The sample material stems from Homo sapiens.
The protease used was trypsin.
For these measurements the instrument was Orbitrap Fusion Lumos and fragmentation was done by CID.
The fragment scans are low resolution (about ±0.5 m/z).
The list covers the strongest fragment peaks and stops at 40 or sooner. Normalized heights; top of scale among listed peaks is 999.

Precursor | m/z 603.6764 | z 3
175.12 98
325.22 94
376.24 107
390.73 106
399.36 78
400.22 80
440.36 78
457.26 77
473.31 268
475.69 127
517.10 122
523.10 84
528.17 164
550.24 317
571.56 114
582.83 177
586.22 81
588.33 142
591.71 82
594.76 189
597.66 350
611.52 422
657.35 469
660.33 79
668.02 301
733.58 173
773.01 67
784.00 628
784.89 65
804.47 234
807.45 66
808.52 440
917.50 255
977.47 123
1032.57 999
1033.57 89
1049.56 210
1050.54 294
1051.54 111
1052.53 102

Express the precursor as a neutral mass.
The expression (m/z − 1.00728) × 3 evaluates to 1808.007 Da.

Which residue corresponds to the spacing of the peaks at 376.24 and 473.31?
Gap of 97.07 observed, consistent with residue mass 97.05 for proline (P).

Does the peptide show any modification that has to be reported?
Yes, modified as follows: a TMT 6/10/11-plex tag on K15.

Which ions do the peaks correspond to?
376.24 [y1], 390.73 [y5++], 440.36 [y6++], 473.31 [y2], 475.69 [y7++], 523.10 [y13+++], 582.83 [y9++], 588.33 [b5], 597.66 [precursor-H2O+++], 611.52 [y10++], 668.02 [y11++], 733.58 [y12++], 784.00 [y13++], 1049.56 [y8]

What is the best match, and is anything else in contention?
IETMLGDVAVAVHPK[TMT6plex] (very high)

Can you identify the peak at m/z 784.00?
It is y13++ at m/z 784.00: the last 13 residues (TMLGDVAVAVHPK), charge 2+.

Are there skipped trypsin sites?
Zero missed sites.

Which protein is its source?
Valine--tRNA ligase (VARS1, P26640), residues 538 to 552.

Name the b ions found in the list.
b5.